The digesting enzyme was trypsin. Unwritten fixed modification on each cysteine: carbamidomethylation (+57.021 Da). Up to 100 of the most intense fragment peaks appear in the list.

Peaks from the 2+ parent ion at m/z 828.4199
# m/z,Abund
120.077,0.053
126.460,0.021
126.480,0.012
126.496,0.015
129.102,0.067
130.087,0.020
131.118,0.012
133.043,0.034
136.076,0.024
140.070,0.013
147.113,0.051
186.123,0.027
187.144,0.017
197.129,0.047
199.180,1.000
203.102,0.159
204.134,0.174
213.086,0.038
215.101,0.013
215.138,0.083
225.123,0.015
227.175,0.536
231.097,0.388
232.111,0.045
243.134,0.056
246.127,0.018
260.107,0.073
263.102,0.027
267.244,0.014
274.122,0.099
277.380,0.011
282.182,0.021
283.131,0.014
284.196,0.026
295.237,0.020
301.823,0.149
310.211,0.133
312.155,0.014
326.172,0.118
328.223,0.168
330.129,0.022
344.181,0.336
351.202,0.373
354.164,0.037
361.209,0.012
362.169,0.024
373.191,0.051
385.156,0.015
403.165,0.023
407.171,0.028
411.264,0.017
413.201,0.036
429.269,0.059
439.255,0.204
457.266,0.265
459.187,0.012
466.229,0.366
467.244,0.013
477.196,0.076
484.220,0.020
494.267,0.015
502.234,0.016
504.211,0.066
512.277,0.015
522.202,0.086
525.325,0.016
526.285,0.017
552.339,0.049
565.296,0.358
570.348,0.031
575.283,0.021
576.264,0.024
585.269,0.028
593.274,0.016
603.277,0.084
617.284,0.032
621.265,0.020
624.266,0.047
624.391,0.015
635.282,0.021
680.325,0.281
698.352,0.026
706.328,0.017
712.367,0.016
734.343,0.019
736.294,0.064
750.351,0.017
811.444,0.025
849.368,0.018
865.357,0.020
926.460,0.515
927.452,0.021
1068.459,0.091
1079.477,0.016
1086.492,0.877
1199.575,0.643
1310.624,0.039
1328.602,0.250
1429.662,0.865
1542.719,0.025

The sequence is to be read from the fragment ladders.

The precursor, m/z 828.4199 with charge state 2+, has neutral mass 1654.825 Da.

For the y series, read from the C-terminus and start from water plus a proton (19.018):
y1 147.113: +128.095 = K
y2 204.134: +57.021 = G
y3 351.202: +147.068 = F
y4 466.229: +115.027 = D
y5 565.296: +99.067 = V
y6 680.325: +115.029 = D
y8 926.460: +246.135 = possibly F + V (order not shown)
y9 1086.492: +160.032 = C(+57.02)
y10 1199.575: +113.083 = L/I
y12 1429.662: +230.087 = possibly E + T (order not shown)
Step from the final y ion to the whole peptide (MH+): 226.17 = a gap consistent with L/I + L/I

b ions read from the N-terminal end; the starting point is a proton (1.007):
b2 227.175: +226.168 = a gap consistent with L/I + L/I
b3 328.223: +101.048 = T
b4 457.266: +129.043 = E
b5 570.348: +113.082 = L/I

These singly charged ions give only part of the sequence: <226.168>TELC<246.135>DVDFGK. Mass does not tell L from I, so L stands for either.

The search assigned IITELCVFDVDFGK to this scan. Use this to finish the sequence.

- II: calculated 226.168, observed 226.168
- VF: calculated 246.137, observed 246.135
Whole peptide: calculated 1654.828 Da, measured 1654.825.

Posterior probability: 99%
Labelled peaks:
147.113: y1
204.134: y2
351.202: y3
466.229: y4
565.296: y5
680.325: y6
926.460: y8
1086.492: y9
1199.575: y10
1429.662: y12
227.175: b2
328.223: b3
457.266: b4
570.348: b5
129.102: y1-H2O
130.087: y1-NH3
186.123: y2-H2O
706.328: y12-H2O++
310.211: b3-H2O
439.255: b4-H2O
552.339: b5-H2O
712.367: b6-H2O
811.444: b7-H2O
199.180: a2
429.269: a4
187.144: int. IT-CO
197.129: int. IT-H2O
203.102: int. TE-CO
213.086: int. TE-H2O
215.101: int. DV
215.138: int. IT
225.123: int. EL-H2O
231.097: int. TE
232.111: int. CV-CO
243.134: int. EL
246.127: int. LC-CO
260.107: int. CV
263.102: int. FD
274.122: int. LC
326.172: int. ITE-H2O
330.129: int. DVD
344.181: int. ITE
362.169: int. VFD
373.191: int. LCV
385.156: int. ELC-H2O
403.165: int. ELC
477.196: int. FDVD
502.234: int. ELCV
504.211: int. TELC
522.202: int. CVFD
133.043: Imm-C(cam)